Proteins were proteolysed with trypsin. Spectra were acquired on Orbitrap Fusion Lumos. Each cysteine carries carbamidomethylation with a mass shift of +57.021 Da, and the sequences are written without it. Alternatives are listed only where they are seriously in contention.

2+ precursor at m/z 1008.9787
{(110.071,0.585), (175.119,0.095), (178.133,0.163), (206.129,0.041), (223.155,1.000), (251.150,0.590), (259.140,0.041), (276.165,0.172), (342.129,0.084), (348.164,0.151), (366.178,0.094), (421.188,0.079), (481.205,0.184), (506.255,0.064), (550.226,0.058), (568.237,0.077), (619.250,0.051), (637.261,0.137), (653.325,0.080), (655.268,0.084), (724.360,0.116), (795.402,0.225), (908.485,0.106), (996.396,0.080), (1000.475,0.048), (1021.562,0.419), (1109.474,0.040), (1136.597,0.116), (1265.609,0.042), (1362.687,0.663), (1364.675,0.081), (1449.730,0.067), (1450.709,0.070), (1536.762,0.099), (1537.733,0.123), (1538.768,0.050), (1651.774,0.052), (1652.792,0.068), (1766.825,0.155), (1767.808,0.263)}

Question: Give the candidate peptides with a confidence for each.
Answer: HIDDSSPEDLIAAFTETR, 99%

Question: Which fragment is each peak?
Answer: [(175.119, "y1"), (276.165, "y2"), (506.255, "y4"), (653.325, "y5"), (724.360, "y6"), (795.402, "y7"), (908.485, "y8"), (1021.562, "y9"), (1136.597, "y10"), (1362.687, "y12"), (1449.730, "y13"), (1536.762, "y14"), (1651.774, "y15"), (1766.825, "y16"), (251.150, "b2"), (366.178, "b3"), (481.205, "b4"), (568.237, "b5"), (655.268, "b6"), (996.396, "b9"), (1109.474, "b10"), (259.140, "y2-NH3"), (348.164, "b3-H2O"), (550.226, "b5-H2O"), (637.261, "b6-H2O"), (223.155, "a2"), (1000.475, "precursor-NH3²⁺"), (342.129, "internal PED"), (110.071, "immonium H")]

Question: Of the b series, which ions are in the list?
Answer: b2, b3, b4, b5, b6, b9 and b10.